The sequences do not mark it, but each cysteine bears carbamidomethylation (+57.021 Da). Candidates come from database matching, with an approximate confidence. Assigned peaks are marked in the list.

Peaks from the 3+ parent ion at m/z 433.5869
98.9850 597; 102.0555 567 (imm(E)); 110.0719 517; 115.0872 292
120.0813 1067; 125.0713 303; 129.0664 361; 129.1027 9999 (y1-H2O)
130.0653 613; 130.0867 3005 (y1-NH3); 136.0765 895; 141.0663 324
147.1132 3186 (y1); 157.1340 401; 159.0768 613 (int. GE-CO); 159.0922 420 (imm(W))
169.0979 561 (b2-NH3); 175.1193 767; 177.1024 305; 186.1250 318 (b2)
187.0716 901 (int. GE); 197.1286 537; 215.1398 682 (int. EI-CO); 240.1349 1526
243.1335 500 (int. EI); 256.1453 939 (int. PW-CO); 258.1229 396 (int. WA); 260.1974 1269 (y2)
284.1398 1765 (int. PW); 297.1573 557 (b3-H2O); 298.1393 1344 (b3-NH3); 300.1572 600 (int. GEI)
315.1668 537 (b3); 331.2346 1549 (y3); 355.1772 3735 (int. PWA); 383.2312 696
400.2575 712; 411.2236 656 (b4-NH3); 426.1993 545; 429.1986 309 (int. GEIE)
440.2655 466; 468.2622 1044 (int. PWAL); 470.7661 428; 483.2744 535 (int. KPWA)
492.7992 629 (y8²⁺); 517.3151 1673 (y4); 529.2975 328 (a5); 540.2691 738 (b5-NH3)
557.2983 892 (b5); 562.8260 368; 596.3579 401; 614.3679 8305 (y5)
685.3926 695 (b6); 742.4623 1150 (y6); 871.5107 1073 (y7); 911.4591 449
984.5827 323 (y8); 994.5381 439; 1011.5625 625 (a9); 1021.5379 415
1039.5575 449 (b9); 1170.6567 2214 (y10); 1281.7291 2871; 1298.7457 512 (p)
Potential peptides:
1. KGEIEKPWALK, 0.99
PTMs: none
Formula: C61H99N15O16
Calculated mass: 1297.7394 Da
Precursor error: -0.4 ppm
Share of listed intensity explained: 77%
Cleavages seen: 10 of 10
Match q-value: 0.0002
From protein: GH16 domain-containing protein (SMACR_09536, A0A8S8ZFP8)
Protein's organism: Sordaria macrospora

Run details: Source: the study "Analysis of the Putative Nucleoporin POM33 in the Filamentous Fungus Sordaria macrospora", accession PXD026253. Sample from Sordaria macrospora. Recorded for this sample: material: mycelium; medium: biomalt maize medium (BMM), liquid; time: 3 days growth; extract: anti-TagRFP-T pulldown, in-gel tryptic digest. Digestion of the proteins employed trypsin. These spectra were measured on Q Exactive HF. Note that fragments of known charge are reported as if singly charged.